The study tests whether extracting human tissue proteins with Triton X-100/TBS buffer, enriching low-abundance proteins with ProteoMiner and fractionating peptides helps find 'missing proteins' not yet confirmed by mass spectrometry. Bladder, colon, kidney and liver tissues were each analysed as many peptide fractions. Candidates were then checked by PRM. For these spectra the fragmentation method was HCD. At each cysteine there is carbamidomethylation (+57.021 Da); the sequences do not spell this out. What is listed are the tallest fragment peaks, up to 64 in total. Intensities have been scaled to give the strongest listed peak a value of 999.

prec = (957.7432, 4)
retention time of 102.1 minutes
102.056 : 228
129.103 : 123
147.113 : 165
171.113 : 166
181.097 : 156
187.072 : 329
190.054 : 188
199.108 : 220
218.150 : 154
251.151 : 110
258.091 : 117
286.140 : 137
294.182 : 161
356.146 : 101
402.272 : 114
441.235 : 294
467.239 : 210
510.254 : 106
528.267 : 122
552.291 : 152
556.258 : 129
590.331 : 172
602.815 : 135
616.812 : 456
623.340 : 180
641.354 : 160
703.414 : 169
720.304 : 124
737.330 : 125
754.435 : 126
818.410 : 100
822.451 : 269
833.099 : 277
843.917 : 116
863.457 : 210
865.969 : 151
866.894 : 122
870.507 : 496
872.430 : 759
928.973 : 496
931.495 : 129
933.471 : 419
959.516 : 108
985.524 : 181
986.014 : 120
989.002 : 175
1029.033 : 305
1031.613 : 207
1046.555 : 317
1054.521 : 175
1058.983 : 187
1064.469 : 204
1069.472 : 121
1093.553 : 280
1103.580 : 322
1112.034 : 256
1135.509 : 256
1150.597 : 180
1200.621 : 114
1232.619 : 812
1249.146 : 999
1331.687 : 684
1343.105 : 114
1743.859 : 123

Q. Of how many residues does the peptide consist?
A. Its length is 36 residues.

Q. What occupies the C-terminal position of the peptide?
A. Lysine, symbol K.

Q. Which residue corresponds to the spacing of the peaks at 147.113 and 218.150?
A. Difference 71.037, in line with alanine (A) (residue mass 71.037).

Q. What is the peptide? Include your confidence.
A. PIHELLDDLGEVPTIESLIGESSGNLNDPNKEALAK (firm)

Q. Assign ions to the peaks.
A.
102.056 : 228 Imm-E
129.103 : 123 y1-H2O
147.113 : 165 y1
171.113 : 166 internal LG
181.097 : 156 internal PT-H2O
187.072 : 329 internal GE
190.054 : 188 ?
199.108 : 220 internal PT
218.150 : 154 y2
251.151 : 110 internal IH
258.091 : 117 ?
286.140 : 137 internal DLG
294.182 : 161 ?
356.146 : 101 ?
402.272 : 114 y4
441.235 : 294 internal PTIE
467.239 : 210 b8++
510.254 : 106 ?
528.267 : 122 internal PTIES
552.291 : 152 b10++
556.258 : 129 ?
590.331 : 172 b5
602.815 : 135 ?
616.812 : 456 b11++
623.340 : 180 ?
641.354 : 160 internal PTIESL
703.414 : 169 b6
720.304 : 124 ?
737.330 : 125 ?
754.435 : 126 ?
818.410 : 100 ?
822.451 : 269 ?
833.099 : 277 y24+++
843.917 : 116 y16++
863.457 : 210 ?
865.969 : 151 ?
866.894 : 122 ?
870.507 : 496 y8
872.430 : 759 y17++
928.973 : 496 y18++
931.495 : 129 ?
933.471 : 419 b8
959.516 : 108 ?
985.524 : 181 ?
986.014 : 120 ?
989.002 : 175 ?
1029.033 : 305 y20++
1031.613 : 207 ?
1046.555 : 317 b9
1054.521 : 175 ?
1058.983 : 187 ?
1064.469 : 204 ?
1069.472 : 121 ?
1093.553 : 280 y21++
1103.580 : 322 b10
1112.034 : 256 ?
1135.509 : 256 ?
1150.597 : 180 ?
1200.621 : 114 y23++
1232.619 : 812 b11
1249.146 : 999 y24++
1331.687 : 684 b12
1343.105 : 114 ?
1743.859 : 123 y17

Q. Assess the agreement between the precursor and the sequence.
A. The theoretical m/z is 957.7442, which gives an error of -1.0 ppm.